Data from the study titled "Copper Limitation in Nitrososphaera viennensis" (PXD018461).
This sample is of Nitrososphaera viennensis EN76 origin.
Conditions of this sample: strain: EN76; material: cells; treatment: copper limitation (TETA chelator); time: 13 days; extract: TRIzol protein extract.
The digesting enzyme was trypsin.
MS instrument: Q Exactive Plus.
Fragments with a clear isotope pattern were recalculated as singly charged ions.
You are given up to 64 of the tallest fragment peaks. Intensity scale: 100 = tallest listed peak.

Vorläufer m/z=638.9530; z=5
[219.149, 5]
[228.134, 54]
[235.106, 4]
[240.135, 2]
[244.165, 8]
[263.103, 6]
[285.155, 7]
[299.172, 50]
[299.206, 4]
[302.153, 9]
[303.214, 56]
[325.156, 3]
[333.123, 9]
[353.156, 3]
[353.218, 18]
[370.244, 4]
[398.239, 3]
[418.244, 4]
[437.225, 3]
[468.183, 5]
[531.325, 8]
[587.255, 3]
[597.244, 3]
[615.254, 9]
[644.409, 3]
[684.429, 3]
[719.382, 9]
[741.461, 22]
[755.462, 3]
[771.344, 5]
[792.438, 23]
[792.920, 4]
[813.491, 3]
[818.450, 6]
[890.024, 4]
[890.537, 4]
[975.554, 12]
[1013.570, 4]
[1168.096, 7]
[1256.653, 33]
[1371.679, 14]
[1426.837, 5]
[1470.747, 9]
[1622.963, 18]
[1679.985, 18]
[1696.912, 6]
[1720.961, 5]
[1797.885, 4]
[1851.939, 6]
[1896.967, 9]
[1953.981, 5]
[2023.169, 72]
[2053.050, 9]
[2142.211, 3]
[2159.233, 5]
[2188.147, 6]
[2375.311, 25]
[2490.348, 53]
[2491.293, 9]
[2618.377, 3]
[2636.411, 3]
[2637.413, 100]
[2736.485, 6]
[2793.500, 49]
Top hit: INAVGVFDGGTHPFVGPVTTRVEVPLIDKR (99%)
Elemental formula: C145H232N40O41
Calculated mass: 3189.7299 Da
Mass error: -0.4 ppm
Share of listed intensity explained: 71%
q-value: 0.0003
From protein: Translation initiation factor 5A (eIF-5A, A0A060HQQ8)
Residues: 39-68
Neutral mass: 3189.729 Da
Residues the ladder does not order: I1-N2, G9-H12, P13-F14, P17-V18, T19-V24, K29-R30
Annotation:
2637.413	y24
2023.169	y18
303.214	y2
228.134	b2
2490.348	y23
299.172	b3
2793.500	y26
2375.311	y22
792.438	y22³⁺
741.461	y6
1679.985	y15
353.218	internal VGPV
1622.963	y14
531.325	y4
285.155	internal NAV
2736.485	y25
263.103	internal FD
1426.837	y12
418.244	y3
370.244	a4
890.024	y16²⁺
235.106	internal FD-CO
398.239	b4
644.409	y5
2142.211	y19-H2O
353.156	internal GGTH